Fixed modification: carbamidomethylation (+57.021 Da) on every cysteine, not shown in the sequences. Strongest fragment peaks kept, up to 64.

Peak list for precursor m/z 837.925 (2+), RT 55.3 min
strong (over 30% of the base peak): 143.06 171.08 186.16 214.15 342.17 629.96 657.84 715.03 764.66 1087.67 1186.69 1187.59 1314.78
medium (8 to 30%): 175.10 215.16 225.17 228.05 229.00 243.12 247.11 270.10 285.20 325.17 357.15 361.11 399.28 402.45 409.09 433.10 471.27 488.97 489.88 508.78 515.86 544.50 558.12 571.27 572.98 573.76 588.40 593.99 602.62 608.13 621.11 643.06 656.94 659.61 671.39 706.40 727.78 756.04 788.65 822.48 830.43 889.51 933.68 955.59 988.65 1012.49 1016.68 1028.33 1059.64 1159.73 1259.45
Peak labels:
  247.11 y2 +VE
  361.11 y3 +N
  488.97 y4 +Q
  588.40 y5 +V
  171.08 b2 +AV
  270.10 b3 +V
  399.28 b4 +E
  830.43 b7 +QFR
  1087.67 b9 +EQ
  544.50 b9++
  1186.69 b10 +V
  593.99 b10++
  1314.78 b11 +Q
  657.84 b11++
  715.03 b12++ +N
  764.66 b13++ +V
  571.27 y5-NH3
  629.96 y10-H2O++
  143.06 a2
  471.27 y4-H2O or b8-H2O++
  1187.59 b10 M+1
Candidate peptides:
1) AVVEQFREQVQNVE - 99%
Elemental formula: C72H115N21O25
Theoretical neutral mass: 1673.8373 Da
Bonds covered: 9 of 13
Precursor neutral mass: 1673.835 Da
Order not shown by the fragments: A1-V2, Q5-R7, E8-Q9

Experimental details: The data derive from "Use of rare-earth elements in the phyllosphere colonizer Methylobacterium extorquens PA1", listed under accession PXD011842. Derived from Methylorubrum extorquens PA1. Experimental condition: strain: PA1; material: bacterial cells. The proteins underwent trypsin digestion. Precursors were fragmented using HCD; instrument: Orbitrap Fusion. Low-resolution MS/MS; allow 0.5 m/z on fragment masses.